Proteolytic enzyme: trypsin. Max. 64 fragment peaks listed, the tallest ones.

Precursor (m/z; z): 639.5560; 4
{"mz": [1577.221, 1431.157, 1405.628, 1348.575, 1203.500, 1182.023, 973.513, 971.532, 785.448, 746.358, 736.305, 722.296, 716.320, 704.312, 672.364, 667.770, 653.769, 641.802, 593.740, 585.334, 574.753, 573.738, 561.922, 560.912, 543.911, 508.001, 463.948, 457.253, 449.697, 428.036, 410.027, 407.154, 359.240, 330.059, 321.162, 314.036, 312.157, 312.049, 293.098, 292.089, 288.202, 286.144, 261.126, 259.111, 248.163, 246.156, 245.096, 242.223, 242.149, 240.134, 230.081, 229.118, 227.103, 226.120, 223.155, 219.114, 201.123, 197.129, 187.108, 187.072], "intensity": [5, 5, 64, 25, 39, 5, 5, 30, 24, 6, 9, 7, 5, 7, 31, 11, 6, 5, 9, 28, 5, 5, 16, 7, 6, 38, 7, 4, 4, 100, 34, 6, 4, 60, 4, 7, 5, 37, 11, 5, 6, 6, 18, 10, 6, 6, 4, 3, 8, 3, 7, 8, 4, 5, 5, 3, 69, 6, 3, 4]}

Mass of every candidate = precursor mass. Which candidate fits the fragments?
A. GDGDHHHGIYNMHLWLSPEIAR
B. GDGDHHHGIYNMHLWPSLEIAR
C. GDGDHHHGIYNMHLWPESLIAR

A - GDGDHHHGIYNMHLWLSPEIAR. Totals of matched b and y ions: 11 for A, 9 for B and 9 for C.

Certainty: 0.99
Fragment matches:
230.081 b3
246.156 y2
359.240 y3
407.154 b8²⁺
585.334 y5
593.740 b11-NH3²⁺
667.770 b12²⁺
672.364 y6
736.305 b13²⁺
785.448 y7
971.532 y8
1203.500 b11